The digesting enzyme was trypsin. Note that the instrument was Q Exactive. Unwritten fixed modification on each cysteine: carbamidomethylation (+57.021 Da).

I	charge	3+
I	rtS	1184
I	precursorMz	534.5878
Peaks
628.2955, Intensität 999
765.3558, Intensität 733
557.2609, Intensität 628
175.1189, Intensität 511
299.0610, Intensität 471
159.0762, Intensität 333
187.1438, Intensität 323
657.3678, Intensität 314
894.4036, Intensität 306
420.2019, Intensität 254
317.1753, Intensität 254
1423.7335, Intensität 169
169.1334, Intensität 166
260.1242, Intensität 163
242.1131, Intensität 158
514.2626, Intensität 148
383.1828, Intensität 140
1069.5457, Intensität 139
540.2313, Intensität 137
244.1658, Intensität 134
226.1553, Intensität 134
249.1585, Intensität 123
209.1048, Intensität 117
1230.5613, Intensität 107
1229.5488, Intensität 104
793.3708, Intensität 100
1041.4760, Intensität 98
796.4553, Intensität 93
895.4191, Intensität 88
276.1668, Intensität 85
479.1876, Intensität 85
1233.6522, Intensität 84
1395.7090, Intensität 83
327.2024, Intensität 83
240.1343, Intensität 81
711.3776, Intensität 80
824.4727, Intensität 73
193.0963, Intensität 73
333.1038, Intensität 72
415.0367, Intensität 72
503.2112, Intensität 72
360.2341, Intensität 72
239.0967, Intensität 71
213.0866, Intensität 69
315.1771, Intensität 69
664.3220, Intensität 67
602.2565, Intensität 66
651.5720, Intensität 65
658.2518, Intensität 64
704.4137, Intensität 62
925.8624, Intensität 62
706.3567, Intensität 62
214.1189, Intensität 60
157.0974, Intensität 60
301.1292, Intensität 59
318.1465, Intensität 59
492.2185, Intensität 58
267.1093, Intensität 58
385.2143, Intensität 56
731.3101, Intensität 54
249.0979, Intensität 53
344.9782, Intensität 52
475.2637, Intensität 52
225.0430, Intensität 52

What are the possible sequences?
{"TGTISTFEHAHNMR": 0.99}

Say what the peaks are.
m/z 159.0762: b2+
m/z 175.1189: y1+
m/z 209.1048: int HA
m/z 242.1131: b3-H2O+
m/z 249.0979: int EH-H2O
m/z 260.1242: b3+
m/z 267.1093: int EH
m/z 383.1828: y6++
m/z 420.2019: y3+
m/z 540.2313: y4-NH3+
m/z 557.2609: y4+
m/z 628.2955: y5+
m/z 765.3558: y6+
m/z 894.4036: y7+
m/z 1041.4760: y8+
m/z 1229.5488: y10+
m/z 1230.5613: y10+ iso1